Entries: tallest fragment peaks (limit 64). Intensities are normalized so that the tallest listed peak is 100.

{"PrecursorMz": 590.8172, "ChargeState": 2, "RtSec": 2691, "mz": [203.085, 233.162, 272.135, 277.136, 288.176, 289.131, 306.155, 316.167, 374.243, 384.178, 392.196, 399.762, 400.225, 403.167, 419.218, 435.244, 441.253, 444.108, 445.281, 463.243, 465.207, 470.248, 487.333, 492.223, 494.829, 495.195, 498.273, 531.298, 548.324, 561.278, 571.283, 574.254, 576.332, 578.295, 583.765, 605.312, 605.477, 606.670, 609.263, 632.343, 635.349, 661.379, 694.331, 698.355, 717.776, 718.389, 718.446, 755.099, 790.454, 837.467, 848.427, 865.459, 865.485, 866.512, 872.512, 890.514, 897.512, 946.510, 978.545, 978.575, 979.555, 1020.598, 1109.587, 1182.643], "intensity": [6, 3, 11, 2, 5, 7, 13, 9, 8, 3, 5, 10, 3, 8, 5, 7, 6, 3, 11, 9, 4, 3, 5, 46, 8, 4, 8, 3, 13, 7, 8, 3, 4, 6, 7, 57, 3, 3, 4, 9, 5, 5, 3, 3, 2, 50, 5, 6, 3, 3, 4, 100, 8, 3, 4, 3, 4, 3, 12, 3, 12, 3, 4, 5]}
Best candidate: AMIFILGEMR, confident
Elemental formula: C53H89N13O13S2 | Precursor mass error: +4.6 ppm | Explained intensity: 62% | Bonds covered: 7 of 9 | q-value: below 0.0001 | Source protein: DUF192 domain-containing protein (BruAb1_1267, Q57CM9) | Protein's organism: Brucella abortus | Precursor neutral mass: 1179.620 Da | Stretches of unproven order: G7-E8, M9-R10
Peaks accounted for:
203.085,b2
288.176,a3
289.131,y2-NH3
306.155,y2
316.167,b3
374.243,IFI internal
435.244,a4
463.243,b4
492.223,y4
548.324,a5
576.332,b5
605.312,y5
718.389,y6
848.427,y7-NH3
865.459,y7
978.545,y8
979.555,y8 isotope
1109.587,y9

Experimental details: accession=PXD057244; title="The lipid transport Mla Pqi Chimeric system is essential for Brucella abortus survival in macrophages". The sample derives from Brucella abortus. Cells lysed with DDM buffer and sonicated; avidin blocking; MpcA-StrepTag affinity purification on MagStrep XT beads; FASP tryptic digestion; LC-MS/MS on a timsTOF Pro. Experimental condition: material: cell lysate; extract: Strep-tag affinity pull-down of MpcA (MagStrep XT beads). Proteolysis: trypsin. Data were collected on timsTOF Pro.